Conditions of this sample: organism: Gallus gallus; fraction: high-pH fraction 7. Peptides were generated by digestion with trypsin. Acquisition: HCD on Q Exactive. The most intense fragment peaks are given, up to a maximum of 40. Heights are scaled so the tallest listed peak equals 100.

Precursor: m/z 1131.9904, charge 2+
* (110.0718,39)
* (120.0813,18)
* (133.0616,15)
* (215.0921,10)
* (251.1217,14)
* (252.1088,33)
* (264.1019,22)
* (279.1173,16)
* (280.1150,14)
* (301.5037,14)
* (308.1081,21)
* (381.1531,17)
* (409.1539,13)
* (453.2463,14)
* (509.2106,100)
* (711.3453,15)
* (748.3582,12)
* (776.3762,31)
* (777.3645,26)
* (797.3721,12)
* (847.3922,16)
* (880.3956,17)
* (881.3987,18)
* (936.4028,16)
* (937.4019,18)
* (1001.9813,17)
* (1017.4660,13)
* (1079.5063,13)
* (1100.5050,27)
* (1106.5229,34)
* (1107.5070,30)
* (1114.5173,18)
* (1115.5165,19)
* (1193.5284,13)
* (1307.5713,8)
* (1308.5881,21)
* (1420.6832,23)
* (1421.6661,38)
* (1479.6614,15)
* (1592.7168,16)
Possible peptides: {"HNEQPGLC(+57.02)GLSNLGNTC(+57.02)FMN": "99%"}
Modified residues: carbamidomethylation on C8 and carbamidomethylation on C17
Chemical formula: C92H143N29O32S3
Theoretical neutral mass: 2261.9616 Da
Precursor mass error: +2.0 ppm
Share of listed intensity explained: 55%
Peak labels: 133.0616 y1 +N, 264.1019 y2 +M, 252.1088 b2 +HN, 381.1531 b3 +E, 509.2106 b4 +Q, 776.3762 b7 +PGL, 936.4028 b8 +C(+57.02), 1106.5229 b10 +GL, 1193.5284 b11 +S, 1307.5713 b12 +N, 1420.6832 b13 +L, 251.1217 internal-FM-CO, 279.1173 internal-FM, 280.1150 internal-C(+57.02)F-CO, 308.1081 internal-C(+57.02)F, 409.1539 internal-TC(+57.02)F, 110.0718 imm(H), 120.0813 imm(F), 937.4019 b8 isotope